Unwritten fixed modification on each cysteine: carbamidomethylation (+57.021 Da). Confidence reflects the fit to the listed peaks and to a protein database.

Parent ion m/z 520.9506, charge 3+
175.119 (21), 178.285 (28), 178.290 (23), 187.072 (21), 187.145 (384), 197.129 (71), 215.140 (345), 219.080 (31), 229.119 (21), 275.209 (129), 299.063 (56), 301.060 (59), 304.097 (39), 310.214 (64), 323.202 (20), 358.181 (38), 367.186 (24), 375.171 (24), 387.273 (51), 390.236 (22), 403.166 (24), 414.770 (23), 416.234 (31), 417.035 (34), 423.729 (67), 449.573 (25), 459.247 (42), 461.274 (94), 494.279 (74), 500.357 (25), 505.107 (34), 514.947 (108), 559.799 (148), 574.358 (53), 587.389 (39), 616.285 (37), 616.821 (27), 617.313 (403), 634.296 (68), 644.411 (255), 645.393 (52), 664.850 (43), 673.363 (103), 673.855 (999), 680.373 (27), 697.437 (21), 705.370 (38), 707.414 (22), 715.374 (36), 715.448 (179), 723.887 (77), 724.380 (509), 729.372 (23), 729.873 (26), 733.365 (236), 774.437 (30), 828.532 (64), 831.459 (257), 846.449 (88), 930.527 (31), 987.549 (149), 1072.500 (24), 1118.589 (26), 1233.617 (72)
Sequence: ITLN[+0.9840]MGVGEAIADKK [almost certain, 99%]
Formula: C67H117N17O23S
Calculated monoisotopic mass: 1559.8229 Da
Precursor error: +4.5 ppm
Backbone bonds with an ion: 13 of 14
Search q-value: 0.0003
Organism: Escherichia coli
Assignments: 187.072 internal GE, 187.145 a2, 197.129 b2-H2O, 215.140 b2, 229.119 internal LN[+0.9840], 275.209 y2, 304.097 internal N[+0.9840]MG, 310.214 b3-H2O, 323.202 y6 2+, 390.236 y3, 403.166 internal N[+0.9840]MGV, 416.234 y8 2+, 449.573 y13 3+, 461.274 y4, 494.279 y10 2+, 514.947 precursor-H2O 3+, 559.799 y11 2+, 574.358 y5, 617.313 y12 2+, 645.393 y6, 664.850 y13-H2O 2+, 673.855 y13 2+, 715.374 y14-H2O 2+, 724.380 y14 2+, 774.437 y7, 831.459 y8, 930.527 y9, 987.549 y10, 1118.589 y11, 1233.617 y12

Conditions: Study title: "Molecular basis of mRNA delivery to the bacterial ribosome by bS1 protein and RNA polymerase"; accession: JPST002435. Origin (species): Escherichia coli. Sample conditions: fraction: peptide SEC fraction 10. Peptides were produced with trypsin as the protease. Setup: Orbitrap Fusion Lumos, HCD.